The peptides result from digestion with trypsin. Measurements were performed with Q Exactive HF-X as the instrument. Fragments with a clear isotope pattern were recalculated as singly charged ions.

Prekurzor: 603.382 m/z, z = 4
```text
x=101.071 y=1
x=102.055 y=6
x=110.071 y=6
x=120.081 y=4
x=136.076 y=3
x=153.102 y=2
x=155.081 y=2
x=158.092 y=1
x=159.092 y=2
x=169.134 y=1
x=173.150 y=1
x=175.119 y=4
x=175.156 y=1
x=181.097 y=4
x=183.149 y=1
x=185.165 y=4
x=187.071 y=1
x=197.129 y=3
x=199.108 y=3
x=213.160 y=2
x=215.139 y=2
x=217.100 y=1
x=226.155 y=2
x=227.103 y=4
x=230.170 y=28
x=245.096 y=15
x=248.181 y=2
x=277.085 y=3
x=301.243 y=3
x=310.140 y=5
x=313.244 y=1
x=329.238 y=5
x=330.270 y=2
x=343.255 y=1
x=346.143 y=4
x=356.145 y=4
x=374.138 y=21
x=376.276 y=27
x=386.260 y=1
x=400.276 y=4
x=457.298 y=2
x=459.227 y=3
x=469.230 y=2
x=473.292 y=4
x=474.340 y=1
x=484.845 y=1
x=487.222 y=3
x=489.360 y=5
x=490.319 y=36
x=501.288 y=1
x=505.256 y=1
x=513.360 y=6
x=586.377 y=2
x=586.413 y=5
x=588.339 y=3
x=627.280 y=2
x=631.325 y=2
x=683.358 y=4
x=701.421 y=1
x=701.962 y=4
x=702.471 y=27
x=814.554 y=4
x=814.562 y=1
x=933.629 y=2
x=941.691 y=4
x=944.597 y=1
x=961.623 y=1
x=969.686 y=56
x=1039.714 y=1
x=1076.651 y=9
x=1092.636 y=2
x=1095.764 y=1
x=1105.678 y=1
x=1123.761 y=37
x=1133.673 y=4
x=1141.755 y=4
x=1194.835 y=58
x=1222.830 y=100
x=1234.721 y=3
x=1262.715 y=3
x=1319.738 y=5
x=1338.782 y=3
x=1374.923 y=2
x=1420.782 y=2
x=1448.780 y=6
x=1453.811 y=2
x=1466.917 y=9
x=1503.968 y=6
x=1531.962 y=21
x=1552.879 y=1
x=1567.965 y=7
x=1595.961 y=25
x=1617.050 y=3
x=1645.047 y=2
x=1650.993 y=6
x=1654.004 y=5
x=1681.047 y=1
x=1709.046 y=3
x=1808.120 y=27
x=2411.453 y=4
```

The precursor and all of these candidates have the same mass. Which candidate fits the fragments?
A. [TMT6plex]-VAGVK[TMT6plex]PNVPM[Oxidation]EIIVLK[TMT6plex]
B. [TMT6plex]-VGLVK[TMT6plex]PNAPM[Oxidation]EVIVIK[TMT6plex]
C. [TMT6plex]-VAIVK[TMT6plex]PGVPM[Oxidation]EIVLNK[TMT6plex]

C. Series b and y, matched ions: 5 for A, 5 for B and 14 for C.

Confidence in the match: near certain
Assignments:
ion	m/z
y1	376.28
y2	490.32
y4	702.47
y6	944.60
b1	329.24
b2	400.28
b3	513.36
b5	969.69
b7	1123.76
b8	1222.83
b10	1466.92
b11	1595.96
b12	1709.05
b13	1808.12
y2-NH3	473.29
y3-NH3	586.38
b11-CH4SO	1531.96
b12-CH4SO	1645.05
a1	301.24
a5	941.69
a7	1095.76
a8	1194.84
a11	1567.97
a12	1681.05
PG internal	155.08
VP-CO internal	169.13
IV-CO internal	185.17
VP internal	197.13
IV internal	213.16
PM[Oxidation]-CO internal	217.10
PM[Oxidation] internal	245.10
M[Oxidation]E internal	277.09
PM[Oxidation]E internal	374.14
PM[Oxidation]EI internal	487.22
PGVPM[Oxidation]E internal	627.28
immonium E	102.06
cleaved tag	230.17